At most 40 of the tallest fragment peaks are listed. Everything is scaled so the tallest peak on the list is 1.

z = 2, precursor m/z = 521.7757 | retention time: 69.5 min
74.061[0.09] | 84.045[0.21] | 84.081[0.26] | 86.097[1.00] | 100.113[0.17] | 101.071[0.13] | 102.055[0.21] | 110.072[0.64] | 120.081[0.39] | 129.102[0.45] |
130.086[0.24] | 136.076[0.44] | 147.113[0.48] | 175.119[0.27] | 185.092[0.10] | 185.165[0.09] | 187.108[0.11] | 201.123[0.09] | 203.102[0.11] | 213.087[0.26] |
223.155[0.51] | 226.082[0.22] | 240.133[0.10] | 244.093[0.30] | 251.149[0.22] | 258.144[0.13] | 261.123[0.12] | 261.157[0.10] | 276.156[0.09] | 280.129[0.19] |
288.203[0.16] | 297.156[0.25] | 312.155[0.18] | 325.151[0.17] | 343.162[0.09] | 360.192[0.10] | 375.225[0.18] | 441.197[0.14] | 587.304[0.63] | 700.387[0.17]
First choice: ENVLPDVEK (99%)
Precursor mass error: +2.5 ppm; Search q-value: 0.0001; Protein: Probable glutathione S-transferase gst-36 (gst-36, Q09607); Location: 125-133; Neutral mass: 1041.537 Da
Matched peaks: L/I immonium 86.097; y5 587.304; y1 147.113; y1-H2O 129.102; b2 244.093; K-NH3 immonium 84.081; y1-NH3 130.086; b2-H2O 226.082; E-H2O immonium 84.045; a1 102.055; internal-PDV 312.155; y3 375.225; y6 700.387; b3-H2O 325.151; internal-PDVE 441.197; y2-H2O 258.144; y2 276.156; b3 343.162

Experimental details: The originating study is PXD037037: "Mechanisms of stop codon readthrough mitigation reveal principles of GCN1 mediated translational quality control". The study's record names Caenorhabditis elegans and Homo sapiens. The proteins underwent trypsin digestion. Spectra were acquired by HCD fragmentation; the instrument was Q Exactive HF.